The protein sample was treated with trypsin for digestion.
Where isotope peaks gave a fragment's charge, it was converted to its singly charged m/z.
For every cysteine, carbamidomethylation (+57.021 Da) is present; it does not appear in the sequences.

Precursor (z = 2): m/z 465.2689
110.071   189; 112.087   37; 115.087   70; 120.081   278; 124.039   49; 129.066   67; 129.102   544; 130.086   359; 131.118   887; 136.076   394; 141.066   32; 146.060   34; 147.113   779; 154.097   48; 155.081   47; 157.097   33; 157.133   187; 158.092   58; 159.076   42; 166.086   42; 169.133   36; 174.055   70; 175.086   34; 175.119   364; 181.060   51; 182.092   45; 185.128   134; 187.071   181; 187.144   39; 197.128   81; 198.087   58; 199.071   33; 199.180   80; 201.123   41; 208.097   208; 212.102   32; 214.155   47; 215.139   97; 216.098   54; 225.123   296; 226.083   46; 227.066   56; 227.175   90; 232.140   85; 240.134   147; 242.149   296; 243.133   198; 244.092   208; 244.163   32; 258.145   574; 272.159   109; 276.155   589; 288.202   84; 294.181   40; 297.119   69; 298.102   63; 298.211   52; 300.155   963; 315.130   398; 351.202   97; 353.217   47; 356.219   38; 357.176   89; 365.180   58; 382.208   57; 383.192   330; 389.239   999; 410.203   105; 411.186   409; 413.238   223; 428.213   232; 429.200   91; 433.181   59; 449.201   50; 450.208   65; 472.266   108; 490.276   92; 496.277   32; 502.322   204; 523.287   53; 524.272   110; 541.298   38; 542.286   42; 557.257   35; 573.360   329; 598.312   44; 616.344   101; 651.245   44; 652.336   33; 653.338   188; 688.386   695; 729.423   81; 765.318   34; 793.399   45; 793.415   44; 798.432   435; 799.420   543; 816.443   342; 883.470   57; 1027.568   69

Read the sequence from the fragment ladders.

Precursor: m/z 465.2689; charge: 2+; neutral mass: 928.523 Da.

y ladder from the C-terminus, baseline water + proton = 19.018:
y1 147.113: +128.095 = K
y2 276.155: +129.042 = E
y3 389.239: +113.084 = L/I
y4 502.322: +113.083 = L/I
y5 573.360: +71.038 = A
y6 688.386: +115.026 = D
y7 816.443: +128.057 = Q
Step from the final y ion to the whole peptide (MH+): 113.09 = L/I

b series (read from the N-terminus; start 1.007, a proton):
b2 242.149: +241.142 = maybe L/I + Q; order not shown
b3 357.176: +115.027 = D
b4 428.213: +71.037 = A
b5 541.298: +113.085 = L/I
What is left from the last b ion to MH+ less water: 370.22 = a stretch of undetermined residues

The match is IQDAILEK (calculated mass 928.523 Da). These steps cannot tell L from I.

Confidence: 0.99
Fragment matches: y1 147.113, y2 276.155, y3 389.239, y4 502.322, y5 573.360, y6 688.386, y7 816.443, b2 242.149, b3 357.176, b4 428.213, b5 541.298, y1-18 129.102, y1-17 130.086, y2-18 258.145, y7-18 798.432, y7-17 799.420, b2-17 225.123, b4-18 410.203, b4-17 411.186, b5-18 523.287, b5-17 524.272, a2 214.155, internal AI-28 157.133, internal DA-28 159.076, internal AI 185.128, internal DA 187.071, internal IL-28 199.180, internal LE-28 215.139, internal QD-28 216.098, internal IL 227.175, internal LE 243.133, internal QD 244.092, internal AIL 298.211, internal DAI 300.155, internal QDA 315.130, internal ILE 356.219, internal DAIL 413.238